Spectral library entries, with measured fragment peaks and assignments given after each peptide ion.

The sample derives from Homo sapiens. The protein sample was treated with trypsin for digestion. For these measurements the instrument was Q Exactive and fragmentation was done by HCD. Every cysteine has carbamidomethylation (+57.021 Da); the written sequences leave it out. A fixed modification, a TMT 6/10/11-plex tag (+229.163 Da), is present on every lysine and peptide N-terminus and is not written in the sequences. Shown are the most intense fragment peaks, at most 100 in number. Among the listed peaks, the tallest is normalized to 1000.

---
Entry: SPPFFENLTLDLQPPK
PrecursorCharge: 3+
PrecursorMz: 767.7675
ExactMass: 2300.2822
m_z: [120.077,120.081,136.076,169.134,175.119,176.160,181.097,183.113,186.153,187.144,188.160,193.634,197.129,200.139,201.124,215.139,226.082,228.134,229.118,230.170,237.168,242.150,244.093,248.180,256.157,277.118,285.694,289.208,294.145,311.171,312.156,316.201,317.202,329.183,330.166,340.718,342.181,343.253,375.274,376.276,384.244,391.161,403.226,405.176,413.254,416.263,422.203,423.188,440.213,453.750,457.297,461.254,467.747,472.326,473.329,483.314,489.250,489.361,491.303,524.769,552.369,569.376,570.257,570.381,581.309,590.298,601.342,604.386,614.320,618.292,622.828,623.322,630.380,631.835,657.377,658.376,680.425,681.414,698.440,732.336,777.449,805.445,845.415,906.491,926.553,934.488,1020.532,1030.011,1030.521,1048.530,1085.566,1133.616,1161.613,1174.584,1244.650,1262.660,1285.587,1375.744,1490.777,2157.664]
y: [13,307,55,19,22,13,16,15,17,88,13,15,43,56,79,78,77,59,51,370,119,17,50,82,44,126,145,20,72,66,36,17,175,19,90,13,46,18,16,981,38,70,145,38,18,18,16,17,20,45,22,42,135,15,767,65,49,13,34,50,45,15,13,1000,62,16,22,14,65,64,18,83,88,16,40,612,19,154,19,66,89,371,18,58,43,273,18,13,19,277,15,43,61,34,67,15,15,13,46,14]
assignment: [null,"F immonium",null,null,null,null,null,null,null,"int. LT-CO",null,null,"int. LT-H2O","int. NL-CO","int. LD-CO","int. LT","int. EN-H2O","int. NL","int. LD","tag ion","y2(2+)","int. LQ","int. EN",null,null,"int. FE","y3(2+)","a1",null,"int. NLT-H2O","int. TLD-H2O",null,"b1","int. NLT","int. TLD",null,"int. PPF",null,null,"y1",null,"int. FEN",null,null,null,null,null,null,null,null,null,null,null,null,"y2","a3","int. PPFF",null,null,null,"y3-H2O",null,null,"y3",null,null,null,null,null,"int. PPFFE",null,null,"a4",null,null,"b4","y4-H2O","y4-NH3","y4","int. PPFFEN","a5","b5",null,"a6","y6","b6","a7",null,"b7-H2O","b7",null,"a8","b8",null,"b9-H2O","b9",null,"b10","b11",null]
Conf.: 99%

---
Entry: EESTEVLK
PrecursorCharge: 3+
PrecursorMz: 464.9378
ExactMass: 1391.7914
m_z: [120.081,125.071,136.076,153.066,169.096,173.150,175.119,176.160,183.113,185.164,188.160,201.123,226.663,230.170,231.097,240.660,245.183,247.178,248.181,255.145,293.185,315.259,320.660,331.219,331.254,343.254,345.197,358.227,359.213,361.026,362.026,365.237,375.273,376.276,376.295,385.182,432.230,435.913,445.964,456.281,460.260,472.797,480.314,488.255,488.358,489.360,492.255,513.292,547.293,556.861,557.277,560.454,570.858,575.288,585.331,585.373,588.429,604.628,628.384,632.311,640.314,648.341,658.326,674.481,676.336,691.525,699.465,717.471,733.359,761.351,772.446,777.382,787.369,805.378,848.785,904.448,940.073,1103.502,1137.488]
y: [15,22,19,47,10,11,27,18,18,20,14,20,26,358,16,13,11,11,196,15,16,50,22,53,25,18,17,17,249,43,69,17,25,1000,14,22,16,11,13,13,78,15,17,232,19,852,11,17,52,15,125,14,12,178,14,12,165,11,20,56,56,131,247,12,254,12,17,14,25,41,14,203,67,542,14,75,16,13,13]
assignment: [null,null,null,null,null,null,null,null,null,null,null,null,null,"tag ion","int. TE",null,"y2(2+)",null,null,null,null,null,null,"a1",null,null,null,null,"b1",null,null,null,null,"y1",null,null,null,null,null,null,"a2",null,null,"b2",null,"y2",null,null,"a3",null,"b3-H2O",null,null,"b3",null,null,"y3",null,null,null,null,"a4","b4-H2O",null,"b4",null,"y4-H2O","y4",null,null,null,"a5","b5-H2O","b5",null,"b6",null,null,null]
Conf.: 99%

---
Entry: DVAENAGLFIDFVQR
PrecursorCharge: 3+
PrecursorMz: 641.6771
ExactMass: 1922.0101
m_z: [120.081,136.076,143.118,158.092,175.119,186.087,201.087,207.113,219.149,226.082,228.133,229.118,230.170,233.165,235.107,242.149,244.092,247.144,248.180,252.098,261.159,263.102,268.140,269.124,273.212,286.150,303.178,322.676,329.238,342.236,345.197,362.171,368.193,376.187,376.275,379.698,385.219,402.245,407.755,415.216,416.270,427.289,435.214,443.276,444.265,453.808,456.337,471.312,473.327,477.323,477.759,487.308,489.359,490.322,495.261,505.319,515.302,521.252,524.345,532.287,542.386,549.314,569.422,570.379,573.362,591.371,605.383,616.351,644.345,647.315,662.405,664.341,683.466,704.453,714.400,730.392,740.381,749.440,758.388,777.425,801.430,809.471,811.416,814.504,829.426,841.426,858.449,869.420,885.446,885.543,886.446,924.493,954.607,971.535,982.509,999.530,1037.576,1094.599,1095.588,1125.713]
y: [809,87,18,83,315,51,18,25,45,110,54,43,243,286,83,18,61,22,81,81,85,116,55,68,45,205,112,99,46,52,265,45,20,169,223,149,60,86,77,153,103,19,23,44,393,17,49,52,17,70,21,74,44,19,17,17,665,62,19,23,18,710,53,105,18,53,49,93,705,63,80,616,181,20,22,81,20,17,669,505,54,43,19,100,234,38,40,142,25,62,1000,640,24,106,21,200,97,176,78,55]
assignment: ["F immonium",null,null,"y1-NH3","y1","int. NA","int. AE",null,"int. FV-CO","int. EN-H2O","int. VQ","int. ID","tag ion","int. LF-CO","int. DF-CO","int. AGL","int. EN","int. FV",null,null,"int. LF","int. DF",null,null,null,"y2-NH3","y2",null,null,null,"b1","int. DFV",null,"int. FID",null,null,"y3-NH3","y3",null,null,"a2",null,null,null,"b2",null,null,null,null,null,null,"a3",null,null,null,null,"b3",null,null,"y4-NH3",null,"y4",null,null,null,null,null,"a4","b4","y5-NH3",null,"y5",null,null,null,"a5","y13(2+)",null,"b5","y6","a6",null,"b6-H2O",null,"b6",null,"a7","b7-NH3",null,null,"b7","y7",null,"a8","b8-NH3","b8","y8","y9",null,null]
Conf.: 99%

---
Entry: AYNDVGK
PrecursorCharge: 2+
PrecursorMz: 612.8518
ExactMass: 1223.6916
m_z: [120.081,136.076,155.126,173.149,175.119,175.156,176.159,186.153,186.432,188.160,193.097,200.103,204.109,207.929,208.552,221.093,226.225,229.166,230.158,230.170,230.182,248.181,255.146,273.211,275.171,279.178,301.207,330.233,355.070,357.067,358.228,376.275,433.296,457.300,477.324,493.297,507.121,516.911,521.293,532.365,537.974,564.355,565.358,578.312,596.322,603.848,621.356,647.392,650.499,650.549,676.328,677.441,683.406,693.340,704.412,764.410,767.374,770.380,792.409,803.181,849.430,850.493,867.454,878.428,908.353,916.460,924.496,978.525,978.818,995.534,1049.555,1052.561,1066.572,1069.578,1070.578,1195.676]
y: [14,23,23,73,17,21,25,33,11,71,13,13,13,13,13,18,13,18,17,1000,28,101,17,266,15,36,266,25,19,27,223,254,339,21,22,179,16,17,142,545,19,30,39,36,27,61,32,87,20,21,27,18,20,732,215,28,28,77,114,23,95,32,88,19,22,37,247,24,19,193,30,102,385,106,887,23]
assignment: [null,"Y immonium",null,null,null,null,null,null,null,null,null,null,null,null,null,null,null,null,null,"tag ion",null,null,null,"a1",null,null,"b1",null,null,null,null,"y1","y2",null,null,null,null,null,null,"y3",null,null,null,"b3",null,"prec-H2O(2+)",null,"y4",null,null,null,null,null,"b4",null,"a5",null,null,"b5",null,"b6",null,null,null,null,null,"y6",null,null,null,null,null,null,null,null,null]
Conf.: 98%

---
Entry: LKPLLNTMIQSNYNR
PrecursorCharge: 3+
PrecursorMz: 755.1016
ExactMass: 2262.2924
m_z: [120.081,136.076,155.082,173.150,175.119,176.160,185.092,188.160,190.053,211.144,213.087,215.139,226.119,229.167,230.170,247.108,248.181,272.135,284.124,315.260,336.762,343.254,350.760,360.281,365.238,376.276,385.289,399.286,407.736,416.248,436.154,441.831,442.760,443.254,451.767,455.334,455.828,489.360,491.304,498.373,500.294,506.318,512.371,513.362,542.385,555.394,557.807,560.397,569.392,579.371,597.906,605.918,607.366,610.910,619.415,619.916,653.301,663.427,671.438,676.428,685.379,685.438,694.713,700.512,702.438,717.410,720.450,741.473,744.403,747.408,749.431,764.330,766.419,768.437,781.358,785.101,814.460,819.518,860.440,864.483,866.143,894.442,902.529,910.650,932.599,956.478,959.488,960.496,961.028,1025.483,1053.089,1114.609,1126.529,1130.661,1148.677,1223.553,1240.573,1353.658,1563.795,1947.048]
y: [81,177,73,42,168,53,48,52,104,41,73,37,39,34,1000,58,283,51,49,198,104,352,212,35,76,248,35,63,59,43,50,289,38,35,833,35,279,103,35,139,43,129,203,34,108,37,622,123,356,35,63,119,194,100,42,305,96,35,52,39,37,107,97,123,34,36,236,93,90,40,75,57,40,168,224,72,72,217,36,130,47,210,76,42,64,60,35,44,54,123,106,92,95,36,117,38,151,56,191,67]
assignment: [null,"Y immonium",null,null,"y1",null,null,null,null,null,null,null,null,null,"tag ion",null,null,"y2-NH3",null,"a1",null,"b1","b2(2+)",null,null,null,null,"b3(2+)",null,null,null,null,null,null,null,null,"b4(2+)",null,null,null,null,null,"b5(2+)",null,null,null,null,null,"b6(2+)",null,null,null,null,"b7-H2O(2+)",null,"b7(2+)","y5",null,null,"b8-H2O(2+)",null,"b8(2+)",null,"b2",null,null,null,null,null,null,"prec-NH3(3+)","y6-NH3",null,null,"y6",null,null,null,null,null,null,"y7",null,"b4",null,null,null,null,"y14(2+)","y8",null,null,"y9",null,null,"y10-NH3","y10","y11","y13",null]
Conf.: 99%

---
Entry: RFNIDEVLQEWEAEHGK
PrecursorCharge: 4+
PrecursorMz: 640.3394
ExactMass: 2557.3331
m_z: [120.081,132.081,159.092,170.060,175.119,185.165,187.086,221.103,230.170,241.082,242.150,245.077,248.180,249.098,258.108,267.108,270.123,285.681,288.134,298.119,299.102,310.197,316.129,324.194,332.683,341.197,343.253,350.202,358.228,366.739,371.191,372.244,376.275,385.721,386.271,402.258,427.160,432.294,433.297,438.250,441.237,450.242,471.313,488.774,502.771,516.312,538.308,543.280,551.809,552.306,558.345,570.356,594.850,600.356,601.358,608.848,617.361,630.356,658.880,672.877,681.388,699.398,705.414,715.392,723.400,728.885,730.405,732.472,737.398,747.401,748.400,770.436,786.419,787.422,803.420,804.422,805.422,816.444,830.433,834.459,858.468,875.493,881.466,894.960,899.484,900.506,917.506,918.508,930.479,987.511,1004.536,1075.610,1085.556,1086.571,1103.603,1188.694,1216.690,1344.751,1445.800,1473.790]
y: [78,47,540,28,73,28,30,36,251,54,57,25,51,48,83,39,30,421,31,48,31,25,58,47,32,72,29,32,38,82,33,41,200,89,26,59,37,56,1000,542,41,26,74,82,463,26,119,39,36,467,45,411,33,44,44,328,61,76,63,398,49,141,26,27,89,58,30,26,484,26,38,175,157,219,78,125,163,35,72,27,51,155,40,74,96,96,48,55,27,64,167,54,29,45,133,66,120,35,33,81]
assignment: ["F immonium",null,"W immonium",null,null,null,null,null,"tag ion",null,"int. LQ","int. DE",null,"int. EH-H2O","int. QE","int. EH",null,"y3(2+)","int. EW-CO","int. EW-H2O",null,null,"int. EW","b3(2+)",null,"y4-H2O(2+)",null,"y4(2+)",null,null,"int. LQE",null,"y1","y5(2+)","b1",null,null,null,"y2","b5(2+)","y6-H2O(2+)","y6(2+)",null,null,"b6(2+)","b2-NH3",null,"y7(2+)",null,"b7(2+)",null,"y3",null,null,null,"b8(2+)",null,"b3-NH3",null,"b9(2+)","y4-H2O","y4",null,null,null,"b10-NH3(2+)",null,null,"b10(2+)",null,null,"y5",null,null,null,null,null,null,"b11(2+)",null,"b5-NH3","b5","y6-H2O","b12(2+)","y6",null,null,null,"b13(2+)","b6-NH3","b6","a7","y7","b7-NH3","b7","a8","b8","b9","a10","b10"]
Conf.: 99%